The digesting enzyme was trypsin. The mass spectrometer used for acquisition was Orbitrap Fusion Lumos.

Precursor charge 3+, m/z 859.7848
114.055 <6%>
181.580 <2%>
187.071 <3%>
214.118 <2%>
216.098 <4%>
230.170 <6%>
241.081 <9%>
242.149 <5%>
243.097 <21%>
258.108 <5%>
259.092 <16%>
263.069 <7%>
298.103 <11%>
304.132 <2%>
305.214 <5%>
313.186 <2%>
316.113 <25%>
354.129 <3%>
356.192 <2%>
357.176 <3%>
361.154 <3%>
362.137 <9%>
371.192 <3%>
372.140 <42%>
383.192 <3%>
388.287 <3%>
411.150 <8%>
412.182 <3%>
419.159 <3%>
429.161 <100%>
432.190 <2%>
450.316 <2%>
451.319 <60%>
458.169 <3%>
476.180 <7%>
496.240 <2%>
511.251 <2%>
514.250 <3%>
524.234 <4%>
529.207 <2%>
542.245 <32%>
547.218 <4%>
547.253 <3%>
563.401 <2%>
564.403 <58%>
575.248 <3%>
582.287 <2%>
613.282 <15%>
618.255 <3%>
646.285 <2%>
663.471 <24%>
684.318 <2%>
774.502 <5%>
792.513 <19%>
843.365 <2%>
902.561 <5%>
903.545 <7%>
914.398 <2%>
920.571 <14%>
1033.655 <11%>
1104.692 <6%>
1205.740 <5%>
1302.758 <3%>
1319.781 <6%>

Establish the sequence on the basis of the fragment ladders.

The precursor ion (m/z 859.7848, charge 3+) has a neutral mass of 2576.333 Da.

The y ions, taken from the C-terminus, build up from water plus a proton (19.018):
y1 451.319: +432.301 = K(+304.21)
y2 564.403: +113.084 = L/I
y3 663.471: +99.068 = V
y4 792.513: +129.042 = E
y5 920.571: +128.058 = Q
y6 1033.655: +113.084 = L/I
y7 1104.692: +71.037 = A
y8 1205.740: +101.048 = T
y9 1319.781: +114.041 = N
What remains between the final y ion and the whole peptide (MH+)? 1257.56 = a gap of unknown composition

The b ladder begins at 1.007 (a proton) and is read from the N-terminus:
b1 114.055: +113.048 = A with the terminal +42.01
b2 243.097: +129.042 = E
b3 372.140: +129.043 = E
b4 429.161: +57.021 = G
b5 542.245: +113.084 = L/I
b6 613.282: +71.037 = A
b7 684.318: +71.036 = A

Given the precursor mass, the b ion at 684.318 and the y ion at 1319.781 break bonds that are 574.25 apart: a gap of unknown composition

Sequence with mass gaps: [+42.0106]-AEEGLAA<574.25>NTALQEVLK[+304.2071]. Each L may be isoleucine.

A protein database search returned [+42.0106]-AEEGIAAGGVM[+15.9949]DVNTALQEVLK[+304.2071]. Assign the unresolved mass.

GGVM[+15.9949]DV accounts for the 574.25 gap (calc. 574.242).
Its calculated mass is 2576.333 Da, and the precursor gives 2576.333.

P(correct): 0.99
Ion assignments: 429.161 is b4+; 451.319 is y1+; 564.403 is y2+; 372.140 is b3+; 542.245 is b5+; 316.113 is internal EEG; 663.471 is y3+; 243.097 is b2+; 792.513 is y4+; 259.092 is internal EE; 613.282 is b6+; 920.571 is y5+; 1033.655 is y6+; 298.103 is internal EEG-H2O; 241.081 is internal EE-H2O; 362.137 is internal VM[+15.9949]D; 411.150 is b4-H2O+; 903.545 is y5-NH3+; 476.180 is internal M[+15.9949]DVN; 263.069 is internal M[+15.9949]D; 114.055 is b1+; 1104.692 is y7+; 1319.781 is y9+; 902.561 is y5-H2O+; 242.149 is internal LQ; 774.502 is y4-H2O+; 1205.740 is y8+; 258.108 is internal QE; 305.214 is intact tag; 524.234 is b5-H2O+; 216.098 is internal NT; 371.192 is internal LQE; 419.159 is internal GVM[+15.9949]D; 354.129 is b3-H2O+; 361.154 is internal GGVM[+15.9949]; 357.176 is internal QEV; 514.250 is a5+; 1302.758 is y9-NH3+; 187.071 is internal EG; 684.318 is b7+; 214.118 is internal VN; 313.186 is internal ALQ; 304.132 is internal GVM[+15.9949]